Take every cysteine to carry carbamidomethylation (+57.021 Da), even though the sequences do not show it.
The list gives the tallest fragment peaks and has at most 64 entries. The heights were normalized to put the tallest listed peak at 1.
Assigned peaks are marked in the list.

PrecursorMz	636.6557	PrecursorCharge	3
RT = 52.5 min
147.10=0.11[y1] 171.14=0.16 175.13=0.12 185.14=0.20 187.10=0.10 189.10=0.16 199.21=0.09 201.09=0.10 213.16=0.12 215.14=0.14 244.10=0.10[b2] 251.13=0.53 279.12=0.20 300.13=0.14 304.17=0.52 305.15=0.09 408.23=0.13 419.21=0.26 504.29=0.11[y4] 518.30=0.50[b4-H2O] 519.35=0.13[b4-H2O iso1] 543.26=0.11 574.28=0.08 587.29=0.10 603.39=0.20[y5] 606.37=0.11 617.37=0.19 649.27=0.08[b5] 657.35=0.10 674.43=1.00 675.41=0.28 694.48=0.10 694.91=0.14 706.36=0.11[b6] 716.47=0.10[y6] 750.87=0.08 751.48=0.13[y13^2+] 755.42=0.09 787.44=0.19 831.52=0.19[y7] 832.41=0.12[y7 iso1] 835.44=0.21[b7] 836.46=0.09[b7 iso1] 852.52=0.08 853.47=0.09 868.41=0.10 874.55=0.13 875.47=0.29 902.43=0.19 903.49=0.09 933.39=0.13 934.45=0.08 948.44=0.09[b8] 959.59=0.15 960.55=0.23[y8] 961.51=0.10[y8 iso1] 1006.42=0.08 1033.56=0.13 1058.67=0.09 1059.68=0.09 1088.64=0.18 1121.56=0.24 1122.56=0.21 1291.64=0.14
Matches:
- KDYEIGEIEDLVEDLK | high
Mods: none; Elemental formula: C84H134N18O32; Calculated monoisotopic mass: 1906.9412 Da; Share of listed intensity explained: 24%; Backbone bonds with an ion: 11 of 15; Protein match: A-type ATP synthase subunit I (Nmar_1693, A9A2R2); Residues: 87-102; Residues whose order the peaks leave open: K1-D2, E4-I5, E13-L15

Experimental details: Species of origin: Nitrosopumilus maritimus SCM1. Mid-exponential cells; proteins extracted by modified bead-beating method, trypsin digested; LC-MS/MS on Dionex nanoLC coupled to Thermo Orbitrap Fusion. Conditions of this sample: strain: SCM1; material: whole cells; medium: trace metal clean medium with 1 mM ammonia. Peptides were generated by digestion with trypsin. Spectra from Orbitrap Fusion. Expect fragment mass errors of up to 0.5 m/z.